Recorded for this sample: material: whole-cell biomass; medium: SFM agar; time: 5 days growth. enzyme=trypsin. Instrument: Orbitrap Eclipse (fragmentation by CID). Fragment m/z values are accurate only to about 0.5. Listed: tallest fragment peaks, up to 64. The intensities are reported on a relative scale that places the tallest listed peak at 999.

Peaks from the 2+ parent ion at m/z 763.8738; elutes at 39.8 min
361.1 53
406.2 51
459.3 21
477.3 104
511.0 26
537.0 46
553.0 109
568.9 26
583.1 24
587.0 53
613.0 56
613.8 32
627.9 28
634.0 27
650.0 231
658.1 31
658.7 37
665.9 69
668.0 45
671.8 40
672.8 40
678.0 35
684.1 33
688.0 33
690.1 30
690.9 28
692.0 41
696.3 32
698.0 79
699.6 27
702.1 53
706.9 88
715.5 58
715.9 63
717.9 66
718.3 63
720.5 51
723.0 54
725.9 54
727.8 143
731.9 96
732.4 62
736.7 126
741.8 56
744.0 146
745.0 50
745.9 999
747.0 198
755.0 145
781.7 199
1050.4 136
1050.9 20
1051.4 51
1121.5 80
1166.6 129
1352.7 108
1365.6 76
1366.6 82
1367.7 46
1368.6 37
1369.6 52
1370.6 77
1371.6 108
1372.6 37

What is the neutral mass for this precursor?
That works out to 1525.733 Da: (m/z − 1.00728) × 2.

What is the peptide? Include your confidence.
1. (tmtpro)-TAPGEYQDADR: 0.99

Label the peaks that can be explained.
361.1 → y3
1050.4 → y9
1121.5 → y10
406.2 → b1
477.3 → b2
1166.6 → b8
1352.7 → b10
755.0 → precursor-H2O 2+